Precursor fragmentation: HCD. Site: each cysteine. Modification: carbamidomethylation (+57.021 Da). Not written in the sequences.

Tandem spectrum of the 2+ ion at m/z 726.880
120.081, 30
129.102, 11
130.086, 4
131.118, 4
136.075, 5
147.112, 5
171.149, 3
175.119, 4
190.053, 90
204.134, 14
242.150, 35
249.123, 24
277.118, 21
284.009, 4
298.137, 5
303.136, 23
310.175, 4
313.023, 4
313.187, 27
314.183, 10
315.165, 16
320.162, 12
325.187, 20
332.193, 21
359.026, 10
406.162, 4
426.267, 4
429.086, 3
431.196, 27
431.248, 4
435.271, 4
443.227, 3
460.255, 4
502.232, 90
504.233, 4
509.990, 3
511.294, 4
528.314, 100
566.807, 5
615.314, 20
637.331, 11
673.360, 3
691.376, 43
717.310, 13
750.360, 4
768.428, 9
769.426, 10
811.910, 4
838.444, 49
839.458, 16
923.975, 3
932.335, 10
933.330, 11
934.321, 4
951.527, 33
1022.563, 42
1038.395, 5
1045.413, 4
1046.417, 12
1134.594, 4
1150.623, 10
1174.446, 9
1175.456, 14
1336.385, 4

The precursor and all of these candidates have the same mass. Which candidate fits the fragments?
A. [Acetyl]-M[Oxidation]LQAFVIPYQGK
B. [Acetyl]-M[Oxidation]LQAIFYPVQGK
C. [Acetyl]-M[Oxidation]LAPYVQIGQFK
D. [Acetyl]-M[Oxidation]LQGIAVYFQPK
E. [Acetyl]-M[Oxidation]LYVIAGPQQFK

B - [Acetyl]-M[Oxidation]LQAIFYPVQGK.

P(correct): 99%
Peaks accounted for: y1 147.112 | y2 204.134 | y3 332.193 | y5 528.314 | y6 691.376 | y7 838.444 | y8 951.527 | y9 1022.563 | y10 1150.623 | b1 190.053 | b2 303.136 | b3 431.196 | b4 502.232 | b5 615.314 | y1-18 129.102 | y1-17 130.086 | y3-18 314.183 | y3-17 315.165 | int. LQ 242.150 | int. LQA 313.187 | int. PVQ 325.187 | int. LQAI 426.267 | int. QAIF 460.255 | immonium F 120.081 | immonium Y 136.075